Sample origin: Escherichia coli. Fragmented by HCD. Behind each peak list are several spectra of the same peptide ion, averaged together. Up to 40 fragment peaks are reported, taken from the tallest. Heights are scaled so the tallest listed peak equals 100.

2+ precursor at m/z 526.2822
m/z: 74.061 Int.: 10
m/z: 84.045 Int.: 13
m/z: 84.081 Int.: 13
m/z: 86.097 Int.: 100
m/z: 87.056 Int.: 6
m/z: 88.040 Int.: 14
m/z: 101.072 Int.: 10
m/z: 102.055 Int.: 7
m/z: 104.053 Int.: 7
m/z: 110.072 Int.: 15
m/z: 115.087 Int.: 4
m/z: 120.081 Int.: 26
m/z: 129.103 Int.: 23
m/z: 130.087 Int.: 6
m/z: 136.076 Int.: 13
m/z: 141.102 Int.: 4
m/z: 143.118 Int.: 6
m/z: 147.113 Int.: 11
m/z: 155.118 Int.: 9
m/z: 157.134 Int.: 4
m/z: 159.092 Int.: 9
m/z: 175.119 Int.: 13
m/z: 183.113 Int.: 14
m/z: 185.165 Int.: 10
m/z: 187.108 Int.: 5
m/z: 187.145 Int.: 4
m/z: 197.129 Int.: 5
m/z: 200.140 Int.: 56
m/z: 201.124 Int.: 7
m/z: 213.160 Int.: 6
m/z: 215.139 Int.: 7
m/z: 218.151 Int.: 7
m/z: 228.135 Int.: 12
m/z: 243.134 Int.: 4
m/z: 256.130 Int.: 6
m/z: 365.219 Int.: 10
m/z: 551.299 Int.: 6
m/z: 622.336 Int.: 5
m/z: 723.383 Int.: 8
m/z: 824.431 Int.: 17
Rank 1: NLTTAWFAK, secure
Cleavages seen: 7 of 8
Protein match: Uncharacterized protein YaiW (yaiW, P77562)
Position in protein: 344-352
Labelled peaks:
86.097: imm(L/I)
200.140: a2
120.081: imm(F)
129.103: y1-H2O
824.431: y7
84.081: imm(K-NH3)
228.135: b2
147.113: y1
365.219: y3
74.061: imm(T)
159.092: imm(W)
723.383: y6
201.124: y2-NH3
215.139: internal LT
218.151: y2
130.087: y1-NH3
551.299: y4
87.056: a1
197.129: internal LT-H2O
622.336: y5
187.145: internal LT-CO